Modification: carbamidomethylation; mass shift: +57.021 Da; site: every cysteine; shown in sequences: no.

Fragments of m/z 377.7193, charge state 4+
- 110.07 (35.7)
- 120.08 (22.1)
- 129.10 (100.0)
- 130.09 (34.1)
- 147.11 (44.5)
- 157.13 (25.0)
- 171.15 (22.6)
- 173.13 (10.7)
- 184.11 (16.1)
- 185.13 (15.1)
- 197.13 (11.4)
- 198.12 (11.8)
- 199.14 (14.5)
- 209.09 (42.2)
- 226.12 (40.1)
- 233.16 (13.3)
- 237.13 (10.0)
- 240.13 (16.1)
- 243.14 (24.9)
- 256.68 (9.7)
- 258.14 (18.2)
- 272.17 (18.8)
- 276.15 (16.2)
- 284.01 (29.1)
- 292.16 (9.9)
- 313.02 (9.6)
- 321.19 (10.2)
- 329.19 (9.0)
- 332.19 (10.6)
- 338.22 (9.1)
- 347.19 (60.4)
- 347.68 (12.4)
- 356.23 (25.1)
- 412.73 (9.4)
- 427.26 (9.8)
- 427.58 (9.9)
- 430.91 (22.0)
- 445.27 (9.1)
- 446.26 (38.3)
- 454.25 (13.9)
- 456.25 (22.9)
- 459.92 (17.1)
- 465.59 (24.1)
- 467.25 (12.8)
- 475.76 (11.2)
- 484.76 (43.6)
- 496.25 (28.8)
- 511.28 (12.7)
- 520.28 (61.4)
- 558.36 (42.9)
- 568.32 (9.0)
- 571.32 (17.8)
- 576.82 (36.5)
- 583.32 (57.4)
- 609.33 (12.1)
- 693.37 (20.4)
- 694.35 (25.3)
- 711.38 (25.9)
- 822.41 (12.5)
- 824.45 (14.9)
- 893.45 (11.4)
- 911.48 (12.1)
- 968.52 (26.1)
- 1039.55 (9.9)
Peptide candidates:
#1 NIKLAGSLQHVAEK, probability 99%
Precursor mass error: -2.5 ppm; Intensity explained: 60%; Source protein: C-type lectin domain family 1 member A (CLEC1A, Q8NC01); Protein's organism: Homo sapiens; Stretches of unproven order: N1-I2
Peak assignments:
- 110.07 (35.7) [H immonium]
- 120.08 (22.1) [?]
- 129.10 (100.0) [y1-H2O]
- 130.09 (34.1) [y1-NH3]
- 147.11 (44.5) [y1]
- 157.13 (25.0) [internal LA-CO]
- 171.15 (22.6) [?]
- 173.13 (10.7) [?]
- 184.11 (16.1) [?]
- 185.13 (15.1) [internal LA]
- 197.13 (11.4) [?]
- 198.12 (11.8) [?]
- 199.14 (14.5) [?]
- 209.09 (42.2) [?]
- 226.12 (40.1) [?]
- 233.16 (13.3) [?]
- 237.13 (10.0) [internal HV]
- 240.13 (16.1) [?]
- 243.14 (24.9) [?]
- 256.68 (9.7) [?]
- 258.14 (18.2) [y2-H2O]
- 272.17 (18.8) [?]
- 276.15 (16.2) [y2]
- 284.01 (29.1) [?]
- 292.16 (9.9) [y5++]
- 313.02 (9.6) [?]
- 321.19 (10.2) [?]
- 329.19 (9.0) [y3-H2O]
- 332.19 (10.6) [?]
- 338.22 (9.1) [b3-H2O]
- 347.19 (60.4) [y3]
- 347.68 (12.4) [y6-NH3++]
- 356.23 (25.1) [b3]
- 412.73 (9.4) [y7++]
- 427.26 (9.8) [?]
- 427.58 (9.9) [y12+++]
- 430.91 (22.0) [?]
- 445.27 (9.1) [?]
- 446.26 (38.3) [y4]
- 454.25 (13.9) [?]
- 456.25 (22.9) [y8++]
- 459.92 (17.1) [?]
- 465.59 (24.1) [?]
- 467.25 (12.8) [?]
- 475.76 (11.2) [y9-H2O++]
- 484.76 (43.6) [y9++]
- 496.25 (28.8) [?]
- 511.28 (12.7) [y10-H2O++]
- 520.28 (61.4) [y10++]
- 558.36 (42.9) [?]
- 568.32 (9.0) [?]
- 571.32 (17.8) [?]
- 576.82 (36.5) [y11++]
- 583.32 (57.4) [y5]
- 609.33 (12.1) [?]
- 693.37 (20.4) [y6-H2O]
- 694.35 (25.3) [y6-NH3]
- 711.38 (25.9) [y6]
- 822.41 (12.5) [?]
- 824.45 (14.9) [y7]
- 893.45 (11.4) [?]
- 911.48 (12.1) [y8]
- 968.52 (26.1) [y9]
- 1039.55 (9.9) [y10]

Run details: The sample analysed here came from Homo sapiens. Fragmented using HCD.